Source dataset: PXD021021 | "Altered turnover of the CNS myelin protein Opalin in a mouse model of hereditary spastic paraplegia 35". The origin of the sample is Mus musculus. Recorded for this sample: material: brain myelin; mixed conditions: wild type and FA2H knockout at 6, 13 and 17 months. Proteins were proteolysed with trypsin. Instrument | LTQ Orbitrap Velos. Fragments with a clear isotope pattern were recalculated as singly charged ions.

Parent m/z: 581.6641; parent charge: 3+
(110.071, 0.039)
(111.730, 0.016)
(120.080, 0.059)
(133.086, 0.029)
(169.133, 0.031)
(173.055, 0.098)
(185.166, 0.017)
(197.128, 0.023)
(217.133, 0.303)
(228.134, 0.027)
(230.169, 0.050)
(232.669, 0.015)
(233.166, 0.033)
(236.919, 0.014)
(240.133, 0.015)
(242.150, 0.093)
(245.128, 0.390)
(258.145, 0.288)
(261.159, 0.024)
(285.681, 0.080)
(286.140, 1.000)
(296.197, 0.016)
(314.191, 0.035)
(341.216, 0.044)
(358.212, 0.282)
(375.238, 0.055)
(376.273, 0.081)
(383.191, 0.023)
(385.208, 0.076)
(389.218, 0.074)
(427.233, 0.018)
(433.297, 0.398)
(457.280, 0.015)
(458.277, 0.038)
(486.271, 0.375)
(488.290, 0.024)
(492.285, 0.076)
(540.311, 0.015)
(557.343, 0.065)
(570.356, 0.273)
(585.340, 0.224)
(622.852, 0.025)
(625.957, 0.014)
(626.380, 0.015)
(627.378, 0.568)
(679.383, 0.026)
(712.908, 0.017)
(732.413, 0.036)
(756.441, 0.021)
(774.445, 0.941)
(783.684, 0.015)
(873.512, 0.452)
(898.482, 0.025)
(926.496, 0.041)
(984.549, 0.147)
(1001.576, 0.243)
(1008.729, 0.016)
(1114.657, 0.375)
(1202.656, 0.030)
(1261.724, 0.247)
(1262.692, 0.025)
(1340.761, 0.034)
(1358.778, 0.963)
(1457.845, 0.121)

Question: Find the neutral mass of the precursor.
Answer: The calculation (m/z − 1.00728) × 3 returns 1741.970 Da.

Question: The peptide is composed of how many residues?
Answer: The peptide has 14 residues.

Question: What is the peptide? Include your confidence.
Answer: DGIVPFLQVFGHGK[TMT6plex]
How sure: near certain, 99%

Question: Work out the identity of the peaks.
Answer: immonium H 110.07 | immonium F 120.08 | int. VP-CO 169.13 | b2 173.06 | int. VP 197.13 | int. PF-CO 217.13 | int. QV 228.13 | intact tag 230.17 | int. FL-CO 233.17 | int. LQ 242.15 | int. PF 245.13 | a3 258.15 | int. FL 261.16 | y3^2+ 285.68 | b3 286.14 | y4^2+ 314.19 | int. LQV 341.22 | int. PFL 358.21 | y1 376.27 | b4 385.21 | int. FLQ 389.22 | y2 433.30 | int. IVPF 457.28 | int. PFLQ 486.27 | int. FLQV 488.29 | y3 570.36 | int. PFLQV 585.34 | y9-NH3^2+ 622.85 | y4 627.38 | y5 774.45 | y6 873.51 | y7-NH3 984.55 | y7 1001.58 | y8 1114.66 | y9 1261.72 | y10 1358.78 | y11 1457.85

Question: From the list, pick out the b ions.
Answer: b2, b3 and b4.